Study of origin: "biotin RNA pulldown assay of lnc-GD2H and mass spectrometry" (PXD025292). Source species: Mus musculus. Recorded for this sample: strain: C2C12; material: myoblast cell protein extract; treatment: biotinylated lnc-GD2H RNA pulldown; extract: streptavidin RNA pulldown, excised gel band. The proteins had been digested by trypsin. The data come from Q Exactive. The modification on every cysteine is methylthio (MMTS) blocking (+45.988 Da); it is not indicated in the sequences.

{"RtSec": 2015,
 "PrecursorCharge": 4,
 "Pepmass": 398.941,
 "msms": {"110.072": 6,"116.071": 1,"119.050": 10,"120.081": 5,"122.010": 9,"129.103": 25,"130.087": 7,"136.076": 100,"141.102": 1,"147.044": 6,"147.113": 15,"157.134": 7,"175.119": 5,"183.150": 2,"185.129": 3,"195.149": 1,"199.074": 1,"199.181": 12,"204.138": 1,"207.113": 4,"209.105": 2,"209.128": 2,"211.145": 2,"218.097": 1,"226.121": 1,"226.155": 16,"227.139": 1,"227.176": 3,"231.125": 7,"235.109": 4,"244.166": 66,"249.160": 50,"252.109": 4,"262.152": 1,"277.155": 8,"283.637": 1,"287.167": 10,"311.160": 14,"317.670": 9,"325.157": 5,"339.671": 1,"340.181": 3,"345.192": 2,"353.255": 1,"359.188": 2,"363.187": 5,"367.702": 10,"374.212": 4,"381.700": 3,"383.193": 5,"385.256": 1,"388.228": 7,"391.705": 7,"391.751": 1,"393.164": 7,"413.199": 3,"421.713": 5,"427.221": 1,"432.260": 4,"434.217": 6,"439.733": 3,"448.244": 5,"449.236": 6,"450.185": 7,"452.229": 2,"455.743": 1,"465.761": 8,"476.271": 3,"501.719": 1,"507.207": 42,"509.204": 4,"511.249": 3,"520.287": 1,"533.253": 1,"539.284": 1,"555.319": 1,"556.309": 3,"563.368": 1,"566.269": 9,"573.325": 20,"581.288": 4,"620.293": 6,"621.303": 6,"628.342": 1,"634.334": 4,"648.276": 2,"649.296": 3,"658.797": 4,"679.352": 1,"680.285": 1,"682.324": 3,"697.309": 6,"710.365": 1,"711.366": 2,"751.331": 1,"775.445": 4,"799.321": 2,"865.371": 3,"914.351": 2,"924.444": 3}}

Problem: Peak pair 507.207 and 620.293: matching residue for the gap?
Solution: Observed difference: 113.086. Matching residue: leucine or isoleucine (L/I). Residue mass: 113.084.

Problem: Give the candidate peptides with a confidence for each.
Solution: YIADKHNMLGGCPK
Confidence in the match: 99%
Alternatives: -

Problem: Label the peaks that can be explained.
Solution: 110.072 [imm(H)], 129.103 [y_1-H2O], 130.087 [y_1-NH3], 136.076 [imm(Y)], 147.113 [y_1], 157.134 [internal IA-CO], 185.129 [internal IA], 226.155 [y_2-H2O], 227.139 [y_2-NH3], 244.166 [y_2], 249.160 [a_2], 252.109 [internal HN], 277.155 [b_2], 325.157 [b_8 3+], 393.164 [y_3], 413.199 [b_7-NH3 2+], 421.713 [b_7 2+], 450.185 [y_4], 452.229 [internal ADKH], 501.719 [y_9 2+], 507.207 [y_5], 511.249 [internal KHNM], 620.293 [y_6], 658.797 [y_12 2+], 710.365 [b_6-H2O], 751.331 [y_7], 865.371 [y_8]

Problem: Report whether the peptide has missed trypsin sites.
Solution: 1, located after K5.